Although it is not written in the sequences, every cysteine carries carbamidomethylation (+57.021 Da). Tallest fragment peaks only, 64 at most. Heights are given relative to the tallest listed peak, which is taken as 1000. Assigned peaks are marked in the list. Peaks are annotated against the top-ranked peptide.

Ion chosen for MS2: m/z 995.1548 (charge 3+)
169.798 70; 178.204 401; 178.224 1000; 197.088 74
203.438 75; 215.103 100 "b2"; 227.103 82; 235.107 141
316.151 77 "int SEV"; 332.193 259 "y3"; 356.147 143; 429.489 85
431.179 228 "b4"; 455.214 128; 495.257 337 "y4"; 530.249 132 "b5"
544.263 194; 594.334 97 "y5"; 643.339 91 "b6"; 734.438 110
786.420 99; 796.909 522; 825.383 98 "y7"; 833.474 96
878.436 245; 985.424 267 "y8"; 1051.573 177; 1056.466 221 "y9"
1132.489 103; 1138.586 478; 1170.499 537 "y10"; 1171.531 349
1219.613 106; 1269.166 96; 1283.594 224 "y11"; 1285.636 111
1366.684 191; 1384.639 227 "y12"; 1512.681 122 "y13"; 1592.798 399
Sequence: VDSEVLSAK[+114.0429]LDSLQTLNACCAVYGQK
Estimated confidence: very high
Monoisotopic mass: 2982.4427 Da; Mass error: -0.0 ppm; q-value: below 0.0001; Source protein: MMS19 nucleotide excision repair protein homolog (MMS19, Q96T76); Location: 267-292; Taxon: Homo sapiens; Measured neutral mass: 2982.443 Da; Stretches of unproven order: V1-D2, S3-E4, S7-L13, C20-A21, G24-K26

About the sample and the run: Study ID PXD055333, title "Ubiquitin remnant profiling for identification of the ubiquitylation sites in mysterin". The sample was obtained from Homo sapiens. Conditions of this sample: strain: HEK293T; material: cells; genotype: mysterin RING finger mutant (H4014N) overexpression; extract: K-ε-GG ubiquitin remnant peptide enrichment. Proteolysis was carried out with trypsin. Setup: Orbitrap Fusion Lumos, HCD.